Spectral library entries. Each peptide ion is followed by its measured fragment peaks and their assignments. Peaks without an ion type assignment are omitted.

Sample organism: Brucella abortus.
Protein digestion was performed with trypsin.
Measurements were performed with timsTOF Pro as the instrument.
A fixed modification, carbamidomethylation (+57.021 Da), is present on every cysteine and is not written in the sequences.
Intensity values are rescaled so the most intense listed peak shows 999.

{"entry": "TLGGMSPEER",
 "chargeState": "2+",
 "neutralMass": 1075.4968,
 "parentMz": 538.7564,
 "mz_array": [215.1375, 304.1646, 356.1447, 433.2000, 443.1775, 488.2318, 529.2447, 617.2977, 730.3328, 748.3321, 845.3588, 862.3697],
 "intensity_array": [43, 60, 32, 27, 24, 46, 28, 43, 25, 116, 52, 999],
 "label": ["b2", "y2", "internal-PEE", "y3", "internal-SPEE", "y9++", "b6-H2O", "y5", "y6-H2O", "y6", "y8-NH3", "y8"]}
ID confidence: very strong